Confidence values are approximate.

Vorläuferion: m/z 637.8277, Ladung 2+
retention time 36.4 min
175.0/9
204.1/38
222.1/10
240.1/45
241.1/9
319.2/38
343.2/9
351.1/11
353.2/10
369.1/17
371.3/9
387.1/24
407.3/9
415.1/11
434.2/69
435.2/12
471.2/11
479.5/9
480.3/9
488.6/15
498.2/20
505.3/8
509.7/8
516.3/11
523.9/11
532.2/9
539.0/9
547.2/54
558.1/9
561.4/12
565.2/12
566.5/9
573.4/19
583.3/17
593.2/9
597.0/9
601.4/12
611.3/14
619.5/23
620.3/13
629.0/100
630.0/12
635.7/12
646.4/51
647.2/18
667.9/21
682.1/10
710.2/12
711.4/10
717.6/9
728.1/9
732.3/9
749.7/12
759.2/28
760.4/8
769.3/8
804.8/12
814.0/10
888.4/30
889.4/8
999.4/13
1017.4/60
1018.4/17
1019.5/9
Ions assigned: 204.1: y2 +GK | 319.2: y3 +D | 434.2: y4 +N(+0.98) | 547.2: y5 +L | 646.4: y6 +V | 888.4: y8 +EI | 1017.4: y9 +E | 573.4: y10++ +K | 387.1: b3 +EKE | 516.3: b4 +E | 999.4: y9-H2O | 240.1: b2-H2O | 369.1: b3-H2O | 498.2: b4-H2O | 611.3: b5-H2O | 629.0: precursor-H2O++ | 435.2: y4 13C | 647.2: y6 13C | 889.4: y8 13C | 1018.4: y9 13C
Sequence: EKEEIVLN(+0.98)DGK, firm, 99%
Modified residues: deamidation on N8
Calculated mass: 1273.6402 Da
Error: +0.5 ppm
Matched intensity: 57%
Bonds covered: 9 of 10
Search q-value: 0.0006
Protein match: Copper amine oxidase domain protein (HMPREF0389_01546, D6GTV7)
Taxon: Filifactor alocis
Residues whose order the peaks leave open: G10-K11

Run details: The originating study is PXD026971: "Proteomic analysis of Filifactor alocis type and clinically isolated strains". Organism of origin: Filifactor alocis. Conditions of this sample: material: cells; medium: fastidious anaerobe agar; time: 3 days; extract: tryptic digest (PreOmics iST). Proteolysis: trypsin. Run on Orbitrap Fusion, fragmented with HCD. Fragment tolerance: 0.5 m/z.